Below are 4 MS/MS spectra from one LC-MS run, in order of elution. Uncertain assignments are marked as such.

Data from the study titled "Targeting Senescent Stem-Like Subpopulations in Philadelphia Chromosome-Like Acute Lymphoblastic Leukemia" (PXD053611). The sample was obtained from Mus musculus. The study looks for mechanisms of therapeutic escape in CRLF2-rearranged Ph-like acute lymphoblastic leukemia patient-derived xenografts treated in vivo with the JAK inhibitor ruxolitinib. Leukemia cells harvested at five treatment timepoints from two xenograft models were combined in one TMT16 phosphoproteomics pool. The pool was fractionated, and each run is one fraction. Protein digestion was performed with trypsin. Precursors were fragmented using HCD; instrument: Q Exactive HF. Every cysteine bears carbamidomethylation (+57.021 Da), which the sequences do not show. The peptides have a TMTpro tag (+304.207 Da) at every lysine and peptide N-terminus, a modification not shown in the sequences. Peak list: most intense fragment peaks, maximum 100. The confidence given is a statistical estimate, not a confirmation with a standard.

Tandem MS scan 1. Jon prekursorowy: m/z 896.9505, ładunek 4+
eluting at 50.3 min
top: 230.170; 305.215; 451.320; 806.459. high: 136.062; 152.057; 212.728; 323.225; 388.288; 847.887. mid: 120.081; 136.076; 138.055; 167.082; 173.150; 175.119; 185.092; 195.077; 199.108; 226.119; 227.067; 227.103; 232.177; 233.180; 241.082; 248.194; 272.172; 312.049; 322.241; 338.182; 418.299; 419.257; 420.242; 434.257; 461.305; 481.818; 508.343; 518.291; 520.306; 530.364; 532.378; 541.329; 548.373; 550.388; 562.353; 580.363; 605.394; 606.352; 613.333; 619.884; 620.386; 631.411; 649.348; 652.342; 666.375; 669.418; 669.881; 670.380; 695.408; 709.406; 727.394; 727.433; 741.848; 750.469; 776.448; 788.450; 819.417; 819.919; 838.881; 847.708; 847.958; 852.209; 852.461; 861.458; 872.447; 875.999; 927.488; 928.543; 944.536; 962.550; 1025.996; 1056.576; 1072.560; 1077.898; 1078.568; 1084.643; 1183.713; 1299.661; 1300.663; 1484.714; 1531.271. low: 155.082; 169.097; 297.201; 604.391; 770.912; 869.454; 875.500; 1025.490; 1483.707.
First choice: NTEKEQDS(ph)DVS(ph)EDVKPEEK as its M+2 isotope
Confidence: 99%
Theoretical neutral mass: 3581.7533 Da; Intensity explained: 36%; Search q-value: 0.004; Protein match: SWI/SNF complex subunit SMARCC1 (Smarcc1, P97496)
Ions assigned: y1 (451.320); y2 (580.363); y3 (709.406); y4 (806.459); y5++ (619.884); y6++ (669.418); b1 (419.257); b2 (520.306); b3 (649.348); b4++ (541.329); b6++ (669.881); b7++ (727.394); y2-H2O (562.353); y4-H2O (788.450); y10-H3PO4++ (875.500); b9-H3PO4++ (819.417); internal EDVK (776.448); tag ion (305.215); y5++ isotope (620.386); b6++ isotope (670.380); b9-H3PO4++ isotope (819.919); y10-H3PO4++ isotope (875.999)

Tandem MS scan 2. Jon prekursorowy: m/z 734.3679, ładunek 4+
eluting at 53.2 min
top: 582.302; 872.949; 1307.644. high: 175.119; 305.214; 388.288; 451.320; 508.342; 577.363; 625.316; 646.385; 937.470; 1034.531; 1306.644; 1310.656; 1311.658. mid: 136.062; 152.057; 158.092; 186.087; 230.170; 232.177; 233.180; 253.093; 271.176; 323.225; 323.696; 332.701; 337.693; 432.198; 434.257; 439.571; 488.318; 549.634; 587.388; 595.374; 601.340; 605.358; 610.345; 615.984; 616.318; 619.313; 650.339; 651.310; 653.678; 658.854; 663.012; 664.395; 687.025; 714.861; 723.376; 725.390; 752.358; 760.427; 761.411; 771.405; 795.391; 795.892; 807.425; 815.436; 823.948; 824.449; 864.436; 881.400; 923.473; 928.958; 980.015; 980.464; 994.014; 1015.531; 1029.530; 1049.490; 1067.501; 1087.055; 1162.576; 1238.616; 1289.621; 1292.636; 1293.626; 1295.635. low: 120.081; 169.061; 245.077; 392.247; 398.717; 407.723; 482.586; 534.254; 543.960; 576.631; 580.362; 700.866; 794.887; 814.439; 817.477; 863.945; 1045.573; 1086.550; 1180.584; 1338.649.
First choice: RQAQQERDELADEIAN(deam)S(ph)SGK
Confidence: 65%
Could also be: RQAQQERDELADEIANS(ph)SGK as its M+1 isotope, probability 15%; RQAQQERDELADEIANSS(ph)GK as its M+1 isotope, probability 10%
Protein match: Myosin-9 (Myh9, Q8VDD5)
Ions assigned for the first candidate: y1 (451.320); y2 (508.342); y3 (595.374); b6 (1045.573); b7++ (601.340); b8++ (658.854); b8+++ (439.571); b9++ (723.376); b9+++ (482.586); b11++ (815.436); b11+++ (543.960); b12++ (872.949); b12+++ (582.302); b13++ (937.470); b13+++ (625.316); b14++ (994.014); b14+++ (663.012); b15++ (1029.530); b16++ (1087.055); y3-H2O (577.363); y4-H3PO4 (664.395); y4-H3PO4++ (332.701); b8-NH3++ (650.339); b9-NH3++ (714.861); b10-NH3++ (771.405); b12-H2O++ (863.945); b12-NH3++ (864.436); b13-NH3++ (928.958); internal DE (245.077); tag ion (305.214)

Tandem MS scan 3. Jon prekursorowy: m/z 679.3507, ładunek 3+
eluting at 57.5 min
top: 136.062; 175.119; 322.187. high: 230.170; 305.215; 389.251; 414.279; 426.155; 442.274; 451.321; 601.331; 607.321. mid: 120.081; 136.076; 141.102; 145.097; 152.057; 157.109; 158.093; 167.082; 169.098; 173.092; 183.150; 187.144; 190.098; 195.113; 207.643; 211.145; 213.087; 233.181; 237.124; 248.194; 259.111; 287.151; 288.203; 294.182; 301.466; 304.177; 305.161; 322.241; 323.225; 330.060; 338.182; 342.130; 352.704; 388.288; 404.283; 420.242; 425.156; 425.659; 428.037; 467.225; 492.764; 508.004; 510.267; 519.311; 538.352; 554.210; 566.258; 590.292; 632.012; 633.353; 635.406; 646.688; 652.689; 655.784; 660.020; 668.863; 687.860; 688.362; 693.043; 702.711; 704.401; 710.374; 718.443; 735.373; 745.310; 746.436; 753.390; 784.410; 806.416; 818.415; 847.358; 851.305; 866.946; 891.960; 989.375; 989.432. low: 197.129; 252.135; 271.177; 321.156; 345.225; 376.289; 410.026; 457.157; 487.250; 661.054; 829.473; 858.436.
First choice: VDNLT(ph)YRTSPDTLR as its M+1 isotope
Confidence: 35%
Could also be: VDNLTYRT(ph)SPDTLR as its M+1 isotope, probability 30%; VDNLTYRTS(ph)PDTLR as its M+1 isotope, probability 15%; VDNLTY(ph)RTSPDTLR as its M+1 isotope, probability 10%
The peaks do not settle the modification site.
Protein match: Serine/arginine-rich splicing factor 2 (Srsf2, Q62093)
Ions assigned for the first candidate: y1 (175.119); y2 (288.203); y3 (389.251); y5 (601.331); y6 (688.362); b1 (404.283); b2 (519.311); b3 (633.353); b4 (746.436); y1-H2O (157.109); y1-NH3 (158.093); y2-NH3 (271.177); y4-NH3 (487.250); b5-H3PO4 (829.473); b9-H3PO4++ (668.863); a1 (376.289); a4 (718.443); imm Y (136.076); tag ion (305.215)

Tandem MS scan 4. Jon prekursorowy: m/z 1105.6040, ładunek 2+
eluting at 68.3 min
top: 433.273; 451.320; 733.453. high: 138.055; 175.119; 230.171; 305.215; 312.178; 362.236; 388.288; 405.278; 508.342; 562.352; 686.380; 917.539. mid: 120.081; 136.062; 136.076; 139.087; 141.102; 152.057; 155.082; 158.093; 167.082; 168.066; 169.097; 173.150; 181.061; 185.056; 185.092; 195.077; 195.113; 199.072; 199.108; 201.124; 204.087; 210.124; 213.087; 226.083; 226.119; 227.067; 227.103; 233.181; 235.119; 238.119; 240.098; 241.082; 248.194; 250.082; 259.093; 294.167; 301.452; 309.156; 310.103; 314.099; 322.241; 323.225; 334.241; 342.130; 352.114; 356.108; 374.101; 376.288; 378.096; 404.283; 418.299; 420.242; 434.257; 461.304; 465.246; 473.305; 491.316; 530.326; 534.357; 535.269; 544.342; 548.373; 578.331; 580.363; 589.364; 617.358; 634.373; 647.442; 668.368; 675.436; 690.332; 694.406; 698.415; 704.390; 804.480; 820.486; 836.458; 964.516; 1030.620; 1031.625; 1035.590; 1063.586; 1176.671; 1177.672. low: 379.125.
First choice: GAPSS(ph)PAAGVLPSPQGK as its M+1 isotope
Confidence: 95%
Theoretical neutral mass: 2208.1801 Da; Intensity explained: 41%; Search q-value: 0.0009; Protein match: Nucleoporin NUP188 (Nup188, Q6ZQH8)
Ions assigned: y1 (451.320); y2 (508.342); y4 (733.453); y5 (820.486); y6 (917.539); y7 (1030.620); b1 (362.236); b2 (433.273); b3 (530.326); b4 (617.358); y2-NH3 (491.316); b5-H3PO4 (686.380); a1 (334.241); a2 (405.278); a4 (589.364); tag ion (305.215); y7 isotope (1031.625)